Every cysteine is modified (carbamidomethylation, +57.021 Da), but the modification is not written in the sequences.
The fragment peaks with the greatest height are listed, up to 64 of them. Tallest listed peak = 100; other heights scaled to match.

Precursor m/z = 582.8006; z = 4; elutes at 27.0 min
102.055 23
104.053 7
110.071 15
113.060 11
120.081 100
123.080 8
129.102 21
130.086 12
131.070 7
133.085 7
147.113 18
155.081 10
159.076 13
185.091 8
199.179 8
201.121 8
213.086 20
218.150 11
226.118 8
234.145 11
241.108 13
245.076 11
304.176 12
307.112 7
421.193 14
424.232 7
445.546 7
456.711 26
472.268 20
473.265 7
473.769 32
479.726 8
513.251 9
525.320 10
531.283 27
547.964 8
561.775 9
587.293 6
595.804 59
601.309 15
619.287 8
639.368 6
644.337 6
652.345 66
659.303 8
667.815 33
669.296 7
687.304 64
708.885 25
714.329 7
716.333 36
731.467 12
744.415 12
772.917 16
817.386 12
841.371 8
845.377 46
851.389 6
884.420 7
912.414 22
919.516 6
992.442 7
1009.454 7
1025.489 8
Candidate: SSRSPGDPGALLEDVAHNPRPR
ID confidence: 0.99
Runners-up: none
Formula: C97H158N34O33; Precursor error: +0.1 ppm; From protein: SUN domain-containing protein 5 (SUN5, Q8TC36); Position in protein: 4-25; Order taken from the database: S1-D7, A16-H17, P19-R22
Peak labels: 652.345 y(11)(2+) | 687.304 b(7) | 595.804 y(10)(2+) | 473.769 y(8)(2+) | 531.283 y(9)(2+) | 456.711 b(10)(2+) | 708.885 y(12)(2+) | 102.055 E immonium | 912.414 b(10) | 213.086 internal DP | 772.917 y(14)(2+) | 110.071 H immonium | 421.193 b(9)(2+) | 245.076 internal ED | 155.081 internal PG | 525.320 y(4) | 513.251 b(11)(2+) | 547.964 y(15)(3+) | 226.118 internal PGA | 841.371 b(9) | 185.091 internal SP | 1025.489 b(11) | 669.296 b(7)-H2O | 884.420 a(10) | 424.232 y(7)(2+) | 639.368 y(5) | 587.293 y(10)-NH3(2+)

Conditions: This one is from Homo sapiens. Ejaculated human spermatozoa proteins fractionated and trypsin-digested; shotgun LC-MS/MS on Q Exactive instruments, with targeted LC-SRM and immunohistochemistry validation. Experimental condition: material: ejaculated spermatozoa. For digestion, trypsin was used. MS/MS fragmentation: HCD.